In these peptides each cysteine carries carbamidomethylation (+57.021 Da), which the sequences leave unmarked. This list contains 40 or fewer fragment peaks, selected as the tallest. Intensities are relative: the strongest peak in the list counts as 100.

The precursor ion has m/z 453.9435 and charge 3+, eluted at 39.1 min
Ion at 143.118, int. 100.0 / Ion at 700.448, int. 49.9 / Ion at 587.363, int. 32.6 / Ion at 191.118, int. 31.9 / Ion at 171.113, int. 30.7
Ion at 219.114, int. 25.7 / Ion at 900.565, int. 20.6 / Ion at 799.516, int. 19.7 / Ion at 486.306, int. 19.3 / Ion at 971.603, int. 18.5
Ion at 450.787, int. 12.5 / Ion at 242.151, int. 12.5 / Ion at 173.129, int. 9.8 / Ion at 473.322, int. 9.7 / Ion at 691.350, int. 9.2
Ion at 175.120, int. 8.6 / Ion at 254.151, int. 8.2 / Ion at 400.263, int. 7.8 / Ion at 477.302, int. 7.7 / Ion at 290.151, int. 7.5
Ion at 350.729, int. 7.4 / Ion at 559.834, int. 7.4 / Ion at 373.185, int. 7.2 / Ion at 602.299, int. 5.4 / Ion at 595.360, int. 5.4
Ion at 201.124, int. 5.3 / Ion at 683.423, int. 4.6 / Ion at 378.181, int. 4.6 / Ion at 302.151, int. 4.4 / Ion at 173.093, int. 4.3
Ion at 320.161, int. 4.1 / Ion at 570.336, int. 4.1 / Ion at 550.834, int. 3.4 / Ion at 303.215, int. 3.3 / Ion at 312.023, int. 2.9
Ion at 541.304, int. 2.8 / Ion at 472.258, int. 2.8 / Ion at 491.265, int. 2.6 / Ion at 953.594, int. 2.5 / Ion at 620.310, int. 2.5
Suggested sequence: GIAFATVINGLKR, 99%
PTMs: none
Calculated mass: 1358.8034 Da
Mass error: +3.9 ppm
Explained intensity: 89%
Cleavages seen: 10 of 12
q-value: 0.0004
Residues the ladder does not order: G1-I2, G10-L11
Fragment assignments: 143.118 (a2), 171.113 (b2), 173.093 (internal-AT), 173.129 (internal-TV-CO), 175.120 (y1), 191.118 (internal-AF-CO), 201.124 (internal-TV), 219.114 (internal-AF), 242.151 (b3), 290.151 (internal-AFA), 302.151 (internal-FAT-H2O), 303.215 (y2), 320.161 (internal-FAT), 350.729 (y6^2), 400.263 (y7^2), 450.787 (y8^2), 473.322 (y4), 477.302 (y9-H2O^2), 486.306 (y9^2), 550.834 (y10-H2O^2), 570.336 (y5-NH3), 587.363 (y5), 595.360 (y11^2), 683.423 (y6-NH3), 700.448 (y6), 799.516 (y7), 900.565 (y8), 953.594 (y9-H2O), 971.603 (y9)

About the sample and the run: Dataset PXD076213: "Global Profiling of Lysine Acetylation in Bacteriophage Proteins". Cleaved with trypsin. Fragmentation by HCD; spectra measured on Q Exactive HF.